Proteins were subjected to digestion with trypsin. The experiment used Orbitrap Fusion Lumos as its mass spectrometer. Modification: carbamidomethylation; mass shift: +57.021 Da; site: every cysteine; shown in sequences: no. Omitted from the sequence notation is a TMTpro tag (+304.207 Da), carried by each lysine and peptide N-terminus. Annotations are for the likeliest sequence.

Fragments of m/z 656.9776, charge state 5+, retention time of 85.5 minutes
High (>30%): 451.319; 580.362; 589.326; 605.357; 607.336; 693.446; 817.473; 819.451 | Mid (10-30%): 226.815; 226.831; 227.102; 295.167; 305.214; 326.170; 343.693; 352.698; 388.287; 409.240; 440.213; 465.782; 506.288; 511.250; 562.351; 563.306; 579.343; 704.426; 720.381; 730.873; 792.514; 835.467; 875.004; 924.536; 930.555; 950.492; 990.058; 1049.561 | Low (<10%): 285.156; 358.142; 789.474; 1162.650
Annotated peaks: 451.319 [y1 +K], 580.362 [y2 +E], 693.446 [y3 +L], 792.514 [y4 +V], 506.288 [b2 +SN], 607.336 [b3 +T], 817.473 [b5 +PI], 930.555 [b6 +L], 875.004 [b11^2], 924.536 [b12^2 +V], 990.058 [b13^2 +M], 562.351 [y2-H2O], 589.326 [b3-H2O], 579.343 [a3], 789.474 [a5], 227.102 [int. PE], 285.156 [int. VNA], 326.170 [int. PEV], 358.142 [int. MPE], 440.213 [int. PEVN], 511.250 [int. PEVNA], 605.357 [int. DGK], 704.426 [int. VDGK], 720.381 [int. DGKD], 305.214 [cleaved tag]
ID: SNTPILVDGKDVMPEVNAVLEK [50%]; alternatively SNTPIIVDGKDVMPEVNAVLEK [50%]
I/L variants: identical fragment masses.